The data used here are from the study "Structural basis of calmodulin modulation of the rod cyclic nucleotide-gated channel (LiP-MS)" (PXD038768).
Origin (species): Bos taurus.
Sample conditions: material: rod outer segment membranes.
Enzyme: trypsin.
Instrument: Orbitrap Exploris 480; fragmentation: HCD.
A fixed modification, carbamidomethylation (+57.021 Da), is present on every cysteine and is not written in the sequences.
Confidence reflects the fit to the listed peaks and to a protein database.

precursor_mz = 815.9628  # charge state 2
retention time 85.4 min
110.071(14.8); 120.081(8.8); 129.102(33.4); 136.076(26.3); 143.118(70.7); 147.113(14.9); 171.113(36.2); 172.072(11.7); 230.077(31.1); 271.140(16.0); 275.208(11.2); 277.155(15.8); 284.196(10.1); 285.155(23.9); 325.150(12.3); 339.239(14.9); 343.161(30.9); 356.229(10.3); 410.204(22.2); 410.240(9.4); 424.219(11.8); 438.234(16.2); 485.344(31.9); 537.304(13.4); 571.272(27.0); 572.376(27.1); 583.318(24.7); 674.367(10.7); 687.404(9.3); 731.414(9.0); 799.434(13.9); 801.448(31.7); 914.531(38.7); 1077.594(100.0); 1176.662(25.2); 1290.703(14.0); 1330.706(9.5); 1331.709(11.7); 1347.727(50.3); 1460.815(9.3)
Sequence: GIIGNVYLNDSPLKK
Confidence: high
Modified residues: none; Monoisotopic mass: 1629.9090 Da; Precursor mass error: +1.3 ppm; Cleavages seen: 12 of 14; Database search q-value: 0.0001; From protein: Beta-galactosidase (GLB1L2, A0ABI0P643); Location: 518-532; Residues the ladder does not order: G1-I2, P12-L13
Fragment annotation:
  129.102 y1-H2O
  136.076 imm. Y
  143.118 a2
  147.113 y1
  171.113 b2
  172.072 internal GN
  230.077 internal ND
  271.140 internal GNV
  275.208 y2
  277.155 internal YL
  284.196 b3
  285.155 internal IGN
  339.239 internal PLK
  343.161 internal LND
  438.234 b5-NH3
  485.344 y4
  537.304 b6-NH3
  572.376 y5
  674.367 y12 2+
  687.404 y6
  801.448 y7
  914.531 y8
  1077.594 y9
  1176.662 y10
  1290.703 y11
  1330.706 y12-NH3
  1331.709 y12-NH3 isotope
  1347.727 y12
  1460.815 y13